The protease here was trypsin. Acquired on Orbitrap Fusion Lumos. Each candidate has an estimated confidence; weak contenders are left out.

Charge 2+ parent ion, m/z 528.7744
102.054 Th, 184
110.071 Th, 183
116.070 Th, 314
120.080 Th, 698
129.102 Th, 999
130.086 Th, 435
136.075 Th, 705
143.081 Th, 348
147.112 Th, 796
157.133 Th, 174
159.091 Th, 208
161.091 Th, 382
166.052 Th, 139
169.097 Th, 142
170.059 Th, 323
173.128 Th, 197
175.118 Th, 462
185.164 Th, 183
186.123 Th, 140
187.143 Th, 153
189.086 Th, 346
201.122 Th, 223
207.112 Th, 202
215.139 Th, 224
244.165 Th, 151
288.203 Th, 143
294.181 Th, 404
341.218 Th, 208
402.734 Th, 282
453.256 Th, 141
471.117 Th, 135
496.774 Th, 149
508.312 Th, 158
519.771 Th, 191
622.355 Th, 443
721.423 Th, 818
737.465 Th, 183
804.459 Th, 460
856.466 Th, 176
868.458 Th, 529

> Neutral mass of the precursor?
1055.534 Da, found by subtracting 1.00728 from the m/z and multiplying the difference by 2.

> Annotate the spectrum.
y1 147.11; y2 294.18; y4 508.31; y5 622.36; y6 721.42; y7 868.46; b2 189.09; y1-H2O 129.10; y1-NH3 130.09; y7-CH4SO 804.46; a2 161.09; p-CH4SO(2+) 496.77; p-H2O(2+) 519.77; internal TL-CO 187.14; internal TL 215.14; Imm-F 120.08

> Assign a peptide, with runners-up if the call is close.
STM(+15.99)VNTLFK
Est. probability: 0.99

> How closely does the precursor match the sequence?
Expected m/z 528.7733; deviation +2.0 ppm.

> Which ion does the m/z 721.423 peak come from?
What appears at m/z 721.423 is y6, namely the last 6 residues (VNTLFK), charge 1+.